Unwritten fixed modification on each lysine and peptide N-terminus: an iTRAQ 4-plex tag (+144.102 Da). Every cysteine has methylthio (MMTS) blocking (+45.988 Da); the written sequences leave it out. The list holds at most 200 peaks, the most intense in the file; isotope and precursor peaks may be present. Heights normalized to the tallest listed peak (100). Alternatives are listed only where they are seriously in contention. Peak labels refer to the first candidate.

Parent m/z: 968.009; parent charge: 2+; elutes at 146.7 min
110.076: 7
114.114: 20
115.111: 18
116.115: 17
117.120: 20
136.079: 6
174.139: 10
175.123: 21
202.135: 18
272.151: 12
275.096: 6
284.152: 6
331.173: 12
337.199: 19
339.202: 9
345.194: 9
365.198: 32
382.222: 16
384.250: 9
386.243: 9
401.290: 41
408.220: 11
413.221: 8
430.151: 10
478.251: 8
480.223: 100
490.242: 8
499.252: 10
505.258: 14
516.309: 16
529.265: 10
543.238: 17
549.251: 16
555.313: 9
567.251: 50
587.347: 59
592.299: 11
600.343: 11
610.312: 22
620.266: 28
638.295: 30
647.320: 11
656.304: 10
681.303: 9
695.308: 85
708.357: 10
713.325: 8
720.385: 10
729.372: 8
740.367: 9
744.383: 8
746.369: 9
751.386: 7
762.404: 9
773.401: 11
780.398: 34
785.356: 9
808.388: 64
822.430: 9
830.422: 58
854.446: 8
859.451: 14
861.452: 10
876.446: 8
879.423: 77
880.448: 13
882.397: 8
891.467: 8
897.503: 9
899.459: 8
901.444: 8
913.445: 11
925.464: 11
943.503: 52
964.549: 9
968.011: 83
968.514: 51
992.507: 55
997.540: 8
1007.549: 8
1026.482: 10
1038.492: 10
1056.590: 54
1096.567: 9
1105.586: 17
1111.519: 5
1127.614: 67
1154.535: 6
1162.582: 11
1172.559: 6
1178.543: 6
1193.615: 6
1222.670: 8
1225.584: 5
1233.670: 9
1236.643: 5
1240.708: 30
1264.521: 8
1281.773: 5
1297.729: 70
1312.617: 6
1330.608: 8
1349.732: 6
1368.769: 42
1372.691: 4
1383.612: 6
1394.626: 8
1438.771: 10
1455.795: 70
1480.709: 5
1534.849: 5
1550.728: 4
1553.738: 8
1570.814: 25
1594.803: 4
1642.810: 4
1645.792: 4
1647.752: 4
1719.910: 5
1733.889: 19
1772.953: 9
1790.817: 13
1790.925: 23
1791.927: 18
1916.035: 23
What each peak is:
y3 +LLR	401.290
y4 +D	516.309
y5 +A	587.347
y7 +AD	773.401
y8 +G	830.422
y9 +L	943.503
y10 +I	1056.590
y11 +A	1127.614
y12 +L	1240.708
y13 +G	1297.729
y14 +A	1368.769
y15 +S	1455.795
y16 +D	1570.814
y17 +Y	1733.889
b2 +GY	365.198
b3 +D	480.223
b4 +S	567.251
b5 +A	638.295
b6 +G	695.308
b7 +L	808.388
b8 +A	879.423
b9 +I	992.507
b10 +L	1105.586
b12 +GA	1233.670
y3-NH3	384.250
y11-H2O++	555.313
y15-NH3	1438.771
b4-H2O	549.251
b5-H2O	620.266
a1	174.139
a2	337.199
a7	780.398
p++	968.011
Y immonium	136.079
tag reporter	114.114
tag reporter	115.111
tag reporter	116.115
tag reporter	117.120
p++ isotope	968.514
Ranked matches:
1. GYDSAGLAILGADADLLR | 99%
Explained intensity: 65%
Bonds covered: 15 of 17
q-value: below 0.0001
Protein match: Glutamine--fructose-6-phosphate aminotransferase [isomerizing] (glmS, B7JB81)
Measured neutral mass: 1934.003 Da
Order not fixed by the main ion series: L16-R18

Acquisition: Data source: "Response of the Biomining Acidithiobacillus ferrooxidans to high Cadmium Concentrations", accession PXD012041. Sample from Acidithiobacillus ferrooxidans ATCC 53993. Sample details: strain: ATCC 53993; material: cells; itraq mix: control (114), adapted to 100 mM CdSO4 (115), 60 min shock in 75 mM CdSO4 (116). Proteins were subjected to digestion with trypsin. Mass spectrometer used: TripleTOF 5600.